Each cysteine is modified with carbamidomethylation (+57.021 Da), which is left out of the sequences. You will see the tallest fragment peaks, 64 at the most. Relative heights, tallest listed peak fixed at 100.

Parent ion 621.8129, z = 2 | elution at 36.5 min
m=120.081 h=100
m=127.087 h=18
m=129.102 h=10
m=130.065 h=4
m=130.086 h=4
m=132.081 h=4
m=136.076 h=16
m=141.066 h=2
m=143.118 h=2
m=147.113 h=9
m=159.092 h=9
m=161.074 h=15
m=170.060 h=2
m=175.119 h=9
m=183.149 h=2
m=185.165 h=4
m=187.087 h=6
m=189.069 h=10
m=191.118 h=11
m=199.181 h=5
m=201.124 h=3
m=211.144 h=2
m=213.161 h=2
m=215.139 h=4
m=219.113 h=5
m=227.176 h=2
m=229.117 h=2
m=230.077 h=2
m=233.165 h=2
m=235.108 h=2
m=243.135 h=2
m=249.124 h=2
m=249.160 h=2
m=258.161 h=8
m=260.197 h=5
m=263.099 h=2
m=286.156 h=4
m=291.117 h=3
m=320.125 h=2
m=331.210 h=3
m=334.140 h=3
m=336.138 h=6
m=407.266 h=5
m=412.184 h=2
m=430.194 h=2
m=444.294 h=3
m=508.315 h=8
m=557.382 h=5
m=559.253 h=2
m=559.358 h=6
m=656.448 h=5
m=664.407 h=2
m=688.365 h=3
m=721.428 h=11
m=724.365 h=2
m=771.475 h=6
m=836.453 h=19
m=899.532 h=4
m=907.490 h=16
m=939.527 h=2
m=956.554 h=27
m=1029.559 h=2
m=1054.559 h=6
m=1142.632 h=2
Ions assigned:
120.081 → immonium F
129.102 → y1-H2O
130.086 → y1-NH3
147.113 → y1
161.074 → a2
189.069 → b2
191.118 → int FA-CO
201.124 → int VT
219.113 → int FA
230.077 → int DGG
249.124 → int TF
260.197 → y2
334.140 → int FAD
336.138 → b3
407.266 → y3
508.315 → y4
664.407 → y6
721.428 → y7
836.453 → y8
907.490 → y9
1054.559 → y10
Likeliest peptide: GMFADGGVTFLK (confidence 99%)
Modified residues: none; Molecular formula: C57H87N13O16S; Matched intensity: 56%; Bond coverage: 9 of 11; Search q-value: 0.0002; From protein: Fatty-acid amide hydrolase 1 (FAAH, A0A8V1A9I7); Species: Gallus gallus
Likely co-fragmented peptide: VWGQDVLLGVR [z=2] - y1 175.119, b2 286.156, y3 331.210, y4 444.294, y6 656.448, y7 771.475, y8 899.532, y9 956.554, y10 1142.632

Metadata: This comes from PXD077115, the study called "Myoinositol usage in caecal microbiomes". The sample analysed here came from Gallus gallus. The digesting enzyme was trypsin. Spectra were recorded on Q Exactive HF using HCD fragmentation.